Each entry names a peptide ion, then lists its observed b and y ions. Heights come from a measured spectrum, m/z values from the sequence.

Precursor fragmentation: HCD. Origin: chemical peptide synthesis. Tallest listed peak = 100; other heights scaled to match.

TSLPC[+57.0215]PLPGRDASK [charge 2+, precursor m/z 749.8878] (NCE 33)
147.113; 4 [y1] / 189.087; 12 [b2] / 234.145; 4 [y2] / 302.171; 2 [b3] /
305.182; 5 [y3] / 365.696; 2 [y7^2] / 399.224; 2 [b4] / 420.209; 1 [y4] /
422.238; 1 [y8^2] / 470.764; 9 [y9^2] / 550.779; 16 [y10^2] / 559.254; 2 [b5] /
576.310; 1 [y5] / 599.306; 63 [y11^2] / 633.331; 2 [y6] / 655.848; 10 [y12^2] /
699.364; 1 [y13^2] / 730.384; 46 [y7] / 769.391; 2 [b7] / 843.468; 6 [y8] /
940.521; 100 [y9] / 1079.567; 1 [b10] / 1100.552; 14 [y10] / 1194.594; 3 [b11] /
1197.604; 57 [y11] / 1265.631; 1 [b12] / 1310.688; 1 [y12] / 1352.663; 1 [b13]

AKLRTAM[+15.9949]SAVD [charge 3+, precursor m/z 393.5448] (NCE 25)
134.045; 96 [y1] / 200.139; 2 [b2] / 233.113; 8 [y2] / 394.726; 11 [b7^2] /
438.242; 48 [b8^2] / 469.325; 2 [b4] / 473.761; 100 [b9^2] / 523.295; 17 [b10^2] /
641.409; 2 [b6] / 788.445; 5 [b7] / 875.477; 5 [b8] / 946.514; 18 [b9]

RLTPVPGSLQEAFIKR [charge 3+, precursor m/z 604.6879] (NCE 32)
175.119; 18 [y1] / 186.124; 1 [b3^2] / 234.650; 3 [b4^2] / 270.192; 3 [b2] /
282.187; 3 [y4^2] / 284.184; 1 [b5^2] / 303.214; 7 [y2] / 317.705; 5 [y5^2] /
332.711; 2 [b6^2] / 361.221; 2 [b7^2] / 371.240; 24 [b3] / 382.227; 3 [y6^2] /
404.737; 3 [b8^2] / 416.298; 9 [y3] / 446.256; 4 [y7^2] / 461.279; 1 [b9^2] /
468.293; 1 [b4] / 502.798; 4 [y8^2] / 525.309; 1 [b10^2] / 546.314; 3 [y9^2] /
563.366; 17 [y4] / 567.361; 100 [b5] / 574.825; 1 [y10^2] / 589.830; 3 [b11^2] /
623.351; 23 [y11^2] / 625.349; 1 [b12^2] / 634.404; 30 [y5] / 664.414; 1 [b6] /
721.436; 11 [b7] / 755.425; 1 [b14^2] / 763.446; 37 [y6] / 808.468; 24 [b8] /
828.478; 1 [y15^2] / 891.505; 29 [y7] / 921.552; 11 [b9] / 1004.589; 4 [y8] /
1049.610; 2 [b10] / 1091.621; 2 [y9] / 1148.642; 5 [y10] / 1178.653; 1 [b11] /
1245.695; 5 [y11] / 1249.690; 1 [b12]

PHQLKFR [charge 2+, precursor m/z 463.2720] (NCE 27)
175.119; 5 [y1] / 235.119; 67 [b2] / 322.187; 6 [y2] / 363.178; 8 [b3] /
414.746; 100 [y6^2] / 450.282; 7 [y3] / 476.262; 1 [b4] / 563.366; 26 [y4] /
691.425; 89 [y5] / 751.425; 1 [b6] / 828.484; 11 [y6]

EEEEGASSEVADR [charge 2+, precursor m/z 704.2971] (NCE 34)
175.119; 26 [y1] / 259.092; 58 [b2] / 361.183; 27 [y3] / 460.251; 20 [y4] /
589.294; 21 [y5] / 676.326; 28 [y6] / 763.358; 79 [y7] / 834.395; 39 [y8] /
891.417; 100 [y9] / 1020.459; 60 [y10] / 1149.502; 25 [y11]

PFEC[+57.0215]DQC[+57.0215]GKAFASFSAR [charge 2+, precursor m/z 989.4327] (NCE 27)
175.119; 21 [y1] / 245.128; 18 [b2] / 246.156; 8 [y2] / 333.188; 21 [y3] /
374.171; 34 [b3] / 480.257; 17 [y4] / 567.289; 44 [y5] / 638.326; 43 [y6] /
649.229; 63 [b5] / 665.322; 20 [y12^2] / 777.287; 12 [b6] / 785.394; 62 [y7] /
802.851; 64 [y14^2] / 856.431; 85 [y8] / 867.372; 100 [y15^2] / 937.318; 14 [b7] /
940.906; 38 [y16^2] / 984.526; 10 [y9] / 994.339; 8 [b8] / 1041.548; 58 [y10] /
1122.434; 33 [b9] / 1193.471; 22 [b10] / 1201.578; 47 [y11] / 1329.637; 50 [y12] /
1340.540; 23 [b11] / 1411.577; 17 [b12] / 1444.664; 32 [y13] / 1604.694; 23 [y14] /
1645.677; 9 [b14]

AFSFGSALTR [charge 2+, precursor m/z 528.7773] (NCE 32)
175.119; 5 [y1] / 219.113; 32 [b2] / 276.167; 3 [y2] / 306.145; 13 [b3] /
376.208; 2 [y7^2] / 389.251; 5 [y3] / 460.288; 7 [y4] / 547.320; 17 [y5] /
604.341; 100 [y6] / 751.410; 39 [y7] / 838.442; 80 [y8] / 985.510; 1 [y9]

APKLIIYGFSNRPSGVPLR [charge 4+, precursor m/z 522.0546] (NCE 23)
169.097; 1 [b2] / 193.132; 3 [y3^2] / 318.726; 3 [b6^2] / 385.256; 5 [y3] /
400.257; 3 [b7^2] / 410.276; 2 [b4] / 410.563; 5 [y11^3] / 428.768; 4 [b8^2] /
429.570; 3 [y12^3] / 441.269; 2 [y8^2] / 483.925; 25 [y13^3] / 498.291; 9 [y9^2] /
521.619; 50 [y14^3] / 523.360; 21 [b5] / 541.807; 41 [y10^2] / 615.341; 47 [y11^2] /
636.444; 35 [b6] / 643.852; 100 [y12^2] / 672.058; 2 [y18^3] / 680.890; 3 [b12^2] /
725.383; 46 [y13^2] / 781.926; 3 [y14^2] / 799.508; 6 [b7] / 801.444; 3 [b15^2] /
856.529; 7 [b8]

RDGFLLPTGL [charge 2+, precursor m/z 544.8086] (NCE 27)
132.102; 3 [y1] / 189.123; 9 [y2] / 272.135; 1 [b2] / 290.171; 3 [y3] /
295.158; 1 [b5^2] / 329.157; 1 [b3] / 351.700; 2 [b6^2] / 387.224; 53 [y4] /
400.227; 1 [b7^2] / 450.751; 1 [b8^2] / 476.225; 1 [b4] / 479.261; 1 [b9^2] /
500.308; 4 [y5] / 589.309; 11 [b5] / 702.393; 100 [b6] / 799.446; 1 [b7] /
900.494; 12 [b8] / 957.515; 7 [b9]

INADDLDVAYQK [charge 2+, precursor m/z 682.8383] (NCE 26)
147.113; 100 [y1] / 275.171; 47 [y2] / 299.171; 10 [b3] / 414.198; 5 [b4] /
438.235; 19 [y3] / 509.272; 5 [y4] / 856.405; 8 [b8] / 927.442; 32 [b9] /
951.478; 13 [y8] / 1090.505; 29 [b10] / 1218.564; 23 [b11]

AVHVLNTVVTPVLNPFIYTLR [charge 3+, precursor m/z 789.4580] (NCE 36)
171.113; 4 [b2] / 175.119; 17 [y1] / 288.203; 4 [y2] / 308.172; 63 [b3] /
317.687; 1 [b6^2] / 368.211; 8 [b7^2] / 389.251; 8 [y3] / 407.240; 56 [b4] /
417.745; 8 [b8^2] / 455.263; 8 [y7^2] / 467.279; 3 [b9^2] / 512.285; 1 [y8^2] /
517.803; 6 [b10^2] / 520.324; 28 [b5] / 552.314; 28 [y4] / 566.330; 3 [b11^2] /
615.864; 1 [b12^2] / 618.361; 1 [y10^2] / 634.367; 21 [b6] / 665.398; 25 [y5] /
666.887; 2 [y11^2] / 717.411; 33 [y12^2] / 735.415; 54 [b7] / 812.466; 18 [y6] /
816.480; 30 [y14^2] / 834.483; 32 [b8] / 909.519; 100 [y7] / 933.552; 18 [b9] /
1023.562; 50 [y8] / 1131.652; 1 [b11] / 1136.646; 29 [y9] / 1230.720; 2 [b12] /
1235.715; 6 [y10] / 1332.767; 40 [y11] / 1433.815; 6 [y12] / 1457.848; 1 [b14] /
1532.884; 3 [y13]

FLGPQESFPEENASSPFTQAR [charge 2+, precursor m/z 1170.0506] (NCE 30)
175.119; 7 [y1] / 246.156; 6 [y2] / 261.160; 3 [b2] / 318.181; 4 [b3] /
475.262; 4 [y4] / 672.335; 6 [b6] / 719.383; 24 [y6] / 759.367; 5 [b7] /
806.416; 12 [y7] / 893.448; 12 [y8] / 906.436; 6 [b8] / 964.485; 8 [y9] /
1011.464; 4 [y18^2] / 1039.974; 9 [y19^2] / 1078.528; 12 [y10] / 1207.570; 6 [y11] /
1433.666; 100 [y13] / 1580.734; 20 [y14] / 1667.766; 14 [y15]